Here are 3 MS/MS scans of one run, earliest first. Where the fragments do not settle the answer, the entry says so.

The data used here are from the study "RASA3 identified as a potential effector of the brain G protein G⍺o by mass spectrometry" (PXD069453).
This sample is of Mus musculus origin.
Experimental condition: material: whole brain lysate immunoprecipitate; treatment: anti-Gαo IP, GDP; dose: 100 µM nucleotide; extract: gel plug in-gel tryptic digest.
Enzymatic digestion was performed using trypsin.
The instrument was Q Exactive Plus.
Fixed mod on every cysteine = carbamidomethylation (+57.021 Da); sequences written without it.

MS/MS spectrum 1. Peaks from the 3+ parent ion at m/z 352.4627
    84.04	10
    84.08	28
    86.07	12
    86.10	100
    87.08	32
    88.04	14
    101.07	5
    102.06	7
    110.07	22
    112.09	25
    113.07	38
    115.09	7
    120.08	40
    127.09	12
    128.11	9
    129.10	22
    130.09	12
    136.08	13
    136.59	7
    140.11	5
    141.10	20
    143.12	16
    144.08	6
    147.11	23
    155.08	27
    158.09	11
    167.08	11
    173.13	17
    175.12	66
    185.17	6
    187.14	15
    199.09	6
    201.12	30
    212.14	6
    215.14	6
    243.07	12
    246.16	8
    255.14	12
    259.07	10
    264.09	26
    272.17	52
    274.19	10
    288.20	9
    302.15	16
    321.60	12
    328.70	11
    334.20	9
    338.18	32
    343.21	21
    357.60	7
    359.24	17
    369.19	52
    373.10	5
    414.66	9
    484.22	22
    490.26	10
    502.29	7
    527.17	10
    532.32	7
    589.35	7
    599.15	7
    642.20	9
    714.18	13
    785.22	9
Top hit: not identified

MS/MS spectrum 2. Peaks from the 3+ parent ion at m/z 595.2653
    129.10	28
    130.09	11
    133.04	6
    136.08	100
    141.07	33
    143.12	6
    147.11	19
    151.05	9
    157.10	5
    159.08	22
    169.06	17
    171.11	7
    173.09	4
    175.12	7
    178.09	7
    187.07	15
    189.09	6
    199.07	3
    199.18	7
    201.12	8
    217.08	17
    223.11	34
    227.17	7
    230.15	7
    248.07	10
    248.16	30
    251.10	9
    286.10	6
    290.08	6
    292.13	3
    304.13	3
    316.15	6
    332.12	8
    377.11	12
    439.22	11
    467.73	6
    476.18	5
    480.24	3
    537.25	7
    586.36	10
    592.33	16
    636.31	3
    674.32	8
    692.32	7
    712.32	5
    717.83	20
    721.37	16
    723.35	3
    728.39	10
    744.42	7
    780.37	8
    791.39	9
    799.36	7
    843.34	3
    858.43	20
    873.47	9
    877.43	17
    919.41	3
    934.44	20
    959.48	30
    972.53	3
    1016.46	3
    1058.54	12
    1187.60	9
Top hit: SCTFDDVTSVNTYFK (75%)
Assignments:
imm(Y): 136.08
y8: 959.48
y1-H2O: 129.10
y7: 858.43
y1: 147.11
y9: 1058.54
y1-NH3: 130.09
b2: 248.07
imm(C(cam)): 133.04
internal DVT: 316.15
y8++: 480.24

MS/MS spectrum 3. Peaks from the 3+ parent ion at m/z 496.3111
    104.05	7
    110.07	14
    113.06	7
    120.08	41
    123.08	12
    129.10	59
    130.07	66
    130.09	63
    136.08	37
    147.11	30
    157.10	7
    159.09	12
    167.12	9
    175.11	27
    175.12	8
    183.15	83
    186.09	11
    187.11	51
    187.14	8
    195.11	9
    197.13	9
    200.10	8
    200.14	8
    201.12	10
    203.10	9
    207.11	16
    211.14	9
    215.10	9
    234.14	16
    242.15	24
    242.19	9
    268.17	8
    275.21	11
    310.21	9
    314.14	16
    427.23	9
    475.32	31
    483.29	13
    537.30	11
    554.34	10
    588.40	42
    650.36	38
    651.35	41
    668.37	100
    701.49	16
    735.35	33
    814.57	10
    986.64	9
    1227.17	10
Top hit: TTQGLTALLLSLKK (99%)
Assignments:
y1-NH3: 130.09
y1-H2O: 129.10
y5: 588.40
y4: 475.32
y1: 147.11
a2: 175.11
y6: 701.49
y2: 275.21
y7: 814.57
y9: 986.64
b2: 203.10